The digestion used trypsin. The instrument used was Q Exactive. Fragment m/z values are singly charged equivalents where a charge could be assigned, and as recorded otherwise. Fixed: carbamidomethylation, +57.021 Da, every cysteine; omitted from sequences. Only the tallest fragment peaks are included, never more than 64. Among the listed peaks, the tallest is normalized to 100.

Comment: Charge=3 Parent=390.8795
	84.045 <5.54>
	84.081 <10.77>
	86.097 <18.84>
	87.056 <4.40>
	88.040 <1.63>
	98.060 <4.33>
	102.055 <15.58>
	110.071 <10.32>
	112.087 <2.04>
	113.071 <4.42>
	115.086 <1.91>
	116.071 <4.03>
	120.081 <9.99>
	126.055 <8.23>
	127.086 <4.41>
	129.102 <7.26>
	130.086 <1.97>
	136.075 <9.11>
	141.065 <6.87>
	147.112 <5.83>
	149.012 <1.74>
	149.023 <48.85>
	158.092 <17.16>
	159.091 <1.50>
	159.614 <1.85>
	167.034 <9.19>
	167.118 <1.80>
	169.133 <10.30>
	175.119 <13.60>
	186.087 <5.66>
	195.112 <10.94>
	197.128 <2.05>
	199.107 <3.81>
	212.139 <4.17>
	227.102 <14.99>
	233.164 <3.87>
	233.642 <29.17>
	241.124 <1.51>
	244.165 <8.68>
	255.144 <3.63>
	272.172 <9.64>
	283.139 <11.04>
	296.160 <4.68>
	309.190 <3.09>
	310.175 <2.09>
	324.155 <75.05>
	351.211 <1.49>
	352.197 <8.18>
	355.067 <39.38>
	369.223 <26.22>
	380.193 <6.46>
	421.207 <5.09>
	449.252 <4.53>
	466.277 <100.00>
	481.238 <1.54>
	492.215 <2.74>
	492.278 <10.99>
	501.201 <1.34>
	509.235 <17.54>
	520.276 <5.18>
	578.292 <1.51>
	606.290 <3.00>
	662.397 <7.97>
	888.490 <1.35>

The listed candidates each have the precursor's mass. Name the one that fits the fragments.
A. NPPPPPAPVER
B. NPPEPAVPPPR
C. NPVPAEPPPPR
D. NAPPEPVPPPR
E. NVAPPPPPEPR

Candidate D.

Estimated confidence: high, 99%
Fragment matches: y4 at 466.277 | int. PPE at 324.155 | y4++ at 233.642 | y3 at 369.223 | b5 at 509.235 | a2 at 158.092 | imm E at 102.055 | int. PE at 227.102 | y1 at 175.119 | b3 at 283.139 | int. PP at 195.112 | int. PV-CO at 169.133 | y2 at 272.172 | y3-NH3 at 352.197 | y6 at 662.397 | b4 at 380.193 | b2 at 186.087 | imm E-H2O at 84.045 | int. PPEPV at 520.276 | int. PPEP at 421.207 | y4-NH3 at 449.252 | a1 at 87.056 | int. PE-CO at 199.107 | a3 at 255.144 | b6 at 606.290 | int. PV at 197.128 | imm R-NH3 at 112.087 | int. PP-CO at 167.118 | a5 at 481.238 | a6 at 578.292 | y3-H2O at 351.211 | y8 at 888.490